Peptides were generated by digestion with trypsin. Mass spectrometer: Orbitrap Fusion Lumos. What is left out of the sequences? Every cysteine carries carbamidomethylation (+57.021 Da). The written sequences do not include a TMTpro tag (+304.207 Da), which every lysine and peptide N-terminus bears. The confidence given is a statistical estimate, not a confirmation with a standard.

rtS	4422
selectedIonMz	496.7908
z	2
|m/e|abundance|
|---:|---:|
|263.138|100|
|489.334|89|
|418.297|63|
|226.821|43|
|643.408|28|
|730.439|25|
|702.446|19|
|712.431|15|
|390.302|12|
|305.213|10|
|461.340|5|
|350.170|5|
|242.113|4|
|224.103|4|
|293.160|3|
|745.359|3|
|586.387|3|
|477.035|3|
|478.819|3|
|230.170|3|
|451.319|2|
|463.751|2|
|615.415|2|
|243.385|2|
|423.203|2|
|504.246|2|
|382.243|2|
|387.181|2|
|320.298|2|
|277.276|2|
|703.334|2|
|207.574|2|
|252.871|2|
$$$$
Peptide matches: {"LAPGSPF": 0.95}
Modified residues: only the fixed ones; Formula: C41[13C]7H74N8[15N]2O12; Monoisotopic mass: 991.5663 Da; Intensity explained: 83%; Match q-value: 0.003; From protein: Threonine--tRNA ligase (thrS, Q6MML0); Location: 267-273; Species: Bdellovibrio bacteriovorus; Observed mass: 991.567 Da; Peptide ends: one end was not made by the enzyme; Residues the ladder does not order: P6-F7
Peak assignments: 263.138 -> y2 | 489.334 -> b2 | 418.297 -> b1 | 643.408 -> b4 | 730.439 -> b5 | 702.446 -> a5 | 712.431 -> b5-H2O | 390.302 -> a1 | 305.213 -> tag ion | 461.340 -> a2 | 350.170 -> y3 | 242.113 -> int(PGS) | 224.103 -> int(PGS-H2O) | 586.387 -> b3 | 615.415 -> a4 | 504.246 -> y5